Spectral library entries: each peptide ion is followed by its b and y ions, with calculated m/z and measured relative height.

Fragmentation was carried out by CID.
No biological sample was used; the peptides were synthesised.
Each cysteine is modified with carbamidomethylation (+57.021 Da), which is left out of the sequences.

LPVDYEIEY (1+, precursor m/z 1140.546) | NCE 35
424.208 1 y3
425.239 11 b4
553.250 1 y4
588.303 11 b5
716.314 4 y5
717.345 100 b6
830.429 65 b7
831.341 3 y6
930.409 1 y7
959.472 92 b8
1027.462 5 y8

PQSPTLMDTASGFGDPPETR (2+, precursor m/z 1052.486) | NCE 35
313.151 1 b3
405.209 1 y3
410.203 1 b4
502.262 1 y4
511.251 1 b5
567.265 1 y11^2
599.315 100 y5
617.789 1 y12^2
624.335 1 b6
675.302 1 y13^2
714.342 1 y6
755.376 1 b7
771.363 2 y7
797.364 1 y15^2
870.403 7 b8
896.415 3 y17^2
918.432 1 y8
939.931 3 y18^2
971.450 1 b9
975.453 4 y9
1003.960 1 y19^2
1042.487 1 b10
1062.485 2 y10
1129.519 1 b11
1133.522 2 y11
1186.541 1 b12
1234.570 7 y12
1333.609 2 b13
1349.597 5 y13
1390.631 1 b14
1480.637 4 y14
1505.658 71 b15
1593.721 1 y15
1602.710 1 b16
1694.769 1 y16
1699.763 1 b17
1791.822 3 y17
1828.806 1 b18
1878.854 2 y18
1929.854 1 b19

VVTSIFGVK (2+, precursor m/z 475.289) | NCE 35
147.113 1 y1
199.144 29 b2
246.181 1 y2
282.181 1 y5^2
300.192 4 b3
303.203 2 y3
376.221 5 y7^2
387.224 1 b4
425.755 1 y8^2
450.271 4 y4
500.308 2 b5
563.355 3 y5
647.376 1 b6
650.387 8 y6
704.398 1 b7
751.435 100 y7
803.466 2 b8
850.503 2 y8

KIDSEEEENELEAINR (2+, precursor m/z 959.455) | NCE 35
289.162 14 y2
357.213 20 b3
402.246 22 y3
444.245 4 b4
473.283 88 y4
480.711 1 b8^2
544.273 1 y9^2
573.288 12 b5
602.254 56 b10^2
602.326 56 y5
608.794 1 y10^2
658.796 1 b11^2
673.315 1 y11^2
702.330 22 b6
715.410 86 y6
723.318 2 b12^2
758.836 1 b13^2
781.352 2 y13^2
815.378 2 b14^2
831.373 34 b7
838.866 2 y14^2
844.452 45 y7
872.400 1 b15^2
895.408 9 y15^2
958.495 1 y8
960.416 1 b8
1074.459 17 b9
1087.538 86 y9
1203.501 34 b10
1216.580 100 y10
1316.585 35 b11
1345.623 87 y11
1445.628 67 b12
1474.666 24 y12
1516.665 18 b13
1561.698 91 y13
1629.749 42 b14
1676.725 74 y14
1743.792 18 b15
1789.809 16 y15

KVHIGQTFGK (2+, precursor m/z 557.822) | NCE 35
204.134 4 y2
228.171 4 b2
268.171 1 b5^2
319.169 1 y6^2
332.200 1 b6^2
351.203 6 y3
365.230 9 b3
444.240 100 y8^2
452.250 7 y4
456.259 3 b8^2
478.314 18 b4
484.769 5 b9^2
493.775 37 y9^2
535.335 17 b5
580.309 2 y5
637.330 58 y6
663.394 4 b6
750.414 43 y7
764.441 4 b7
887.473 40 y8
911.510 11 b8
968.531 10 b9
986.542 20 y9

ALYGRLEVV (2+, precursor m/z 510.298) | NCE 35
185.128 9 b2
217.155 14 y2
308.195 1 y5^2
346.197 2 y3
348.192 4 b3
402.224 5 b7^2
405.213 1 b4
418.237 40 y7^2
451.758 100 b8^2
459.281 2 y4
474.779 2 y8^2
561.314 3 b5
615.382 1 y5
672.404 13 y6
674.398 4 b6
803.441 34 b7
835.467 39 y7
902.509 35 b8

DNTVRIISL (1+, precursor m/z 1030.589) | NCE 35
331.125 1 b3
332.218 1 y3
430.193 1 b4
445.302 1 y4
586.294 7 b5
601.403 1 y5
699.378 1 b6
700.472 3 y6
801.519 2 y7
812.462 3 b7
899.495 19 b8
915.562 100 y8

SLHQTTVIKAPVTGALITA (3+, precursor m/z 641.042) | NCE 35
191.103 4 y2
201.123 1 b2
284.148 1 b5^2
304.187 1 y3
334.672 1 b6^2
338.182 1 b3
384.206 1 b7^2
417.271 1 y4
440.748 1 b8^2
466.241 1 b4
488.308 1 y5
504.795 2 b9^2
521.319 1 y11^2
540.314 26 b10^2
545.329 1 y6
567.289 1 b5
577.861 73 y12^2
588.840 1 b11^2
627.395 1 y13^2
646.377 1 y7
668.336 1 b6
688.898 1 b13^2
717.409 1 b14^2
728.443 1 y15^2
745.445 1 y8
752.928 15 b15^2
767.405 1 b7
792.472 1 y16^2
809.470 47 b16^2
842.498 1 y9
861.001 1 y17^2
866.012 100 b17^2
880.489 3 b8
913.535 2 y10
916.536 2 b18^2
917.543 1 y18^2
1008.584 1 b9
1041.630 1 y11
1079.621 1 b10
1154.714 1 y12
1176.674 1 b11
1275.742 1 b12
1376.790 1 b13

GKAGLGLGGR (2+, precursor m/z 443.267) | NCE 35
175.119 1 y1
186.124 24 b2
214.137 1 b5^2
232.140 1 y2
257.161 8 b3
286.679 1 y6^2
289.162 11 y3
299.190 2 b7^2
314.182 3 b4
315.190 1 y7^2
350.709 1 y8^2
356.211 1 b9^2
402.246 6 y4
414.756 6 y9^2
427.266 21 b5
459.267 49 y5
484.288 3 b6
572.352 10 y6
597.372 7 b7
629.373 47 y7
654.393 1 b8
700.410 100 y8
711.415 1 b9

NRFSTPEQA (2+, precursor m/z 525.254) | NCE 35
218.114 6 y2
253.130 1 b4^2
271.151 4 b2
303.653 1 b5^2
347.156 1 y3
352.180 1 b6^2
416.701 7 b7^2
418.220 4 b3
444.209 70 y4
468.233 1 y8^2
480.730 75 b8^2
505.252 11 b4
545.257 9 y5
606.299 100 b5
632.289 2 y6
703.352 1 b6
779.357 4 y7
832.395 16 b7
935.458 1 y8
960.453 1 b8

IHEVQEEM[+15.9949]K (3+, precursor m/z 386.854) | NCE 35
147.113 8 y1
212.099 2 y3^2
240.134 7 b4^2
251.150 5 b2
276.620 6 y4^2
294.148 10 y2
304.164 100 b5^2
340.650 16 y5^2
368.685 20 b6^2
423.191 19 y3
433.206 4 b7^2
454.705 1 y7^2
479.261 35 b4
506.724 5 b8^2
523.235 8 y8^2
552.233 81 y4
607.320 6 b5
680.292 1 y5
736.362 1 b6